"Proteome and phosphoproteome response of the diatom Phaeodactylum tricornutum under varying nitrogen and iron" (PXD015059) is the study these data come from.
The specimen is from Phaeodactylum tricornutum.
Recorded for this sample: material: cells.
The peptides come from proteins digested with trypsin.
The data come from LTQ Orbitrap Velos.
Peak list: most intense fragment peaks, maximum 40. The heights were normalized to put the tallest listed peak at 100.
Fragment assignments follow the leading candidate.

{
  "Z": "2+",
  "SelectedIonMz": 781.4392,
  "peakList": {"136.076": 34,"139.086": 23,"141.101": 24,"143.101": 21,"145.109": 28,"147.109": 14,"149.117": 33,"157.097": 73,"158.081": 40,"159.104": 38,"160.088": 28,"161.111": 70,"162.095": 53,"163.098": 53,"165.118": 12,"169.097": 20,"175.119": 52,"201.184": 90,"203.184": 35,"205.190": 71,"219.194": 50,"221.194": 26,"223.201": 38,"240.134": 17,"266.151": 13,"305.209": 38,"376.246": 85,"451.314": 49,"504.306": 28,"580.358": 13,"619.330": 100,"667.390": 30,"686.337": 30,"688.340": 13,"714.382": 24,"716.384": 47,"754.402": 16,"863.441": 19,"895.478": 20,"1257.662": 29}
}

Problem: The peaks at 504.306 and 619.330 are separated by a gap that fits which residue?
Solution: That is a gap of 115.024, so it matches aspartate (D) (residue mass 115.027).

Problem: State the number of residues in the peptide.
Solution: Length: 8 residues.

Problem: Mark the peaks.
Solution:
y1 +K[+304.2054] 451.314
y2 +E 580.358
y3 +S 667.390
b1 +[+304.2054]-A 376.246
b2 +Q 504.306
b3 +D 619.330
b5 +YI 895.478
immonium Y 136.076
intact tag 305.209

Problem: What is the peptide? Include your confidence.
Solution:
1. [+304.2054]-AQDYISEK[+304.2054] (confidence 99%)

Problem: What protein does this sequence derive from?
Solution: fructose-bisphosphate aldolase (FbaC2, Q84X64), residues 300 to 307.